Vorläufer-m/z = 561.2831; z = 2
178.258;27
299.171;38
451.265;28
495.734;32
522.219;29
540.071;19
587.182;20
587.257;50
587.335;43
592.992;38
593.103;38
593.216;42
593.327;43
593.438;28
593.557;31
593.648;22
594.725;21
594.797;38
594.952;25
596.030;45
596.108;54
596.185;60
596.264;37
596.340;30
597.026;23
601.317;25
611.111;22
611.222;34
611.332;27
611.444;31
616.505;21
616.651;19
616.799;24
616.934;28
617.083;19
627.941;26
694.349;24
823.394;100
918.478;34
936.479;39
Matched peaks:
b_3+: 299.171
y_3+: 451.265
b_8++: 495.734
y_5+: 694.349
y_6+: 823.394
y_7+: 936.479
Proposed peptide: NAIEQDYRL
Assignment confidence: 0.99
Competing matches: none found
Modifications: none
Elemental formula: C48H76N14O17
Precursor mass error: +0.3 ppm
Share of listed intensity explained: 19%
Bonds covered: 5 of 8
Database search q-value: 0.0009
Measured neutral mass: 1120.552 Da
Order not fixed by the main ion series: N1-A2, Q5-D6, Y7-R8

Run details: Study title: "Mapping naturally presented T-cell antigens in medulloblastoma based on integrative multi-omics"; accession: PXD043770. Sample from Homo sapiens. Conditions of this sample: material: brain tumor tissue; clinical group: medulloblastoma; extract: HLA class I immunoprecipitation (W6/32). The peptides under study were measured in the absence of a protease digestion step. Acquisition: CID on Orbitrap Fusion Lumos.